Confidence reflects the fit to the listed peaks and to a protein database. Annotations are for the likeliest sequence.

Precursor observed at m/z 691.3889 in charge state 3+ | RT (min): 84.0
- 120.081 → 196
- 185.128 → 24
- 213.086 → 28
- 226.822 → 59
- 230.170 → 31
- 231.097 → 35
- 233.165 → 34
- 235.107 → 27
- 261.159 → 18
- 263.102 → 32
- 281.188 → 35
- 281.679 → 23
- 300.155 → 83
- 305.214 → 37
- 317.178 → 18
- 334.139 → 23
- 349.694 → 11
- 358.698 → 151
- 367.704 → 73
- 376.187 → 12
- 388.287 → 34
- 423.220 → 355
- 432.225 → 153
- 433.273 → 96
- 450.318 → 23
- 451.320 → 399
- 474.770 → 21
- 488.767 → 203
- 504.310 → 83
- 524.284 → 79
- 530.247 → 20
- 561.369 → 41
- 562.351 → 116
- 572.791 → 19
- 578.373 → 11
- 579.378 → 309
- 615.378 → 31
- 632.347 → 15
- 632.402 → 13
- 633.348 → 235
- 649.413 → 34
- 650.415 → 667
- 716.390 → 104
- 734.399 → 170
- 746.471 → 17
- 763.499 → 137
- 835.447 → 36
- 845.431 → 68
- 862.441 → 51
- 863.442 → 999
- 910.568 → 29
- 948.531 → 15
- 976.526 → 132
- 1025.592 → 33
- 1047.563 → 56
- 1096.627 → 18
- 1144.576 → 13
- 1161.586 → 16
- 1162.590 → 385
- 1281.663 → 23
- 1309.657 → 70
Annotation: b5 at 863.442 | y3 at 650.415 | y1 at 451.320 | b8 at 1162.590 | y2 at 579.378 | b3 at 633.348 | imm F at 120.081 | b4 at 734.399 | y4 at 763.499 | b6 at 976.526 | y2-NH3 at 562.351 | b4-H2O at 716.390 | b1 at 433.273 | internal-IAD at 300.155 | b2 at 504.310 | b9 at 1309.657 | b5-H2O at 845.431 | b7 at 1047.563 | y2-H2O at 561.369 | cleaved tag at 305.214 | a5 at 835.447 | internal-ET at 231.097 | internal-FI-CO at 233.165 | y6 at 1025.592 | internal-DF at 263.102 | y5 at 910.568 | internal-ET-H2O at 213.086 | internal-DF-CO at 235.107 | internal-IA at 185.128 | y2-NH3 2+ at 281.679 | internal-ADF at 334.139 | a9 at 1281.663 | internal-FI at 261.159 | y7 at 1096.627 | y4-NH3 at 746.471 | a6 at 948.531 | y3-H2O at 632.402 | b8-H2O at 1144.576 | internal-DFI at 376.187
Likeliest peptide: [+304.2071]-QAETEIADFIAQK[+304.2071] (99%)
Molecular formula: C80[13C]14H152N18[15N]4O29
Precursor mass error: +0.1 ppm
Explained intensity: 77%
Backbone bonds with an ion: 12 of 12
Residues whose order the peaks leave open: none

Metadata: The protease here was trypsin. Spectra from Orbitrap Fusion Lumos.